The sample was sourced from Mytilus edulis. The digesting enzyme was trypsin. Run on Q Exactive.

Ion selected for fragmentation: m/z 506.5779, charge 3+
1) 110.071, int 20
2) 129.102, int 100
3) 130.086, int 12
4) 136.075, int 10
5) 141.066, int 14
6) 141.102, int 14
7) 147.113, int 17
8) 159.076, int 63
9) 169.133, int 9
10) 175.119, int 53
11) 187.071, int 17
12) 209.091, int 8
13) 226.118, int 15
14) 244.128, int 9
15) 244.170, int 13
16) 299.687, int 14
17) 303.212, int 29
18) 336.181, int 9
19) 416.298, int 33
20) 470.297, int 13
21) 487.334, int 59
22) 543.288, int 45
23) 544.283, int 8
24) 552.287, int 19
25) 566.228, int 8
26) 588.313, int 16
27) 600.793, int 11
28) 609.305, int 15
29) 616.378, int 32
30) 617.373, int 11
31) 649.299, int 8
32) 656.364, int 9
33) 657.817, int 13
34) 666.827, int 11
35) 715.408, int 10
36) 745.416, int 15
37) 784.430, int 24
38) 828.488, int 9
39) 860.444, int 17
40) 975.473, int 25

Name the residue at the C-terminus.
Arginine, symbol R.

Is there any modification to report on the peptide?
Modifications to report: none.

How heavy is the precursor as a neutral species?
Mass (neutral) 1516.712 Da, computed as (m/z − 1.00728) × 3.

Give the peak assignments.
175.12 [y1], 303.21 [y2], 416.30 [y3], 487.33 [y4], 244.17 [y4^2], 616.38 [y5], 745.42 [y6], 860.44 [y7], 975.47 [y8], 552.29 [y9^2], 609.31 [y10^2], 187.07 [b2], 299.69 [y5-H2O^2], 600.79 [y10-NH3^2], 657.82 [y11-NH3^2], 159.08 [a2], 244.13 [internal KD]

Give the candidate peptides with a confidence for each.
DANNKDDEEAIKR [near certain]

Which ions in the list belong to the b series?
b2.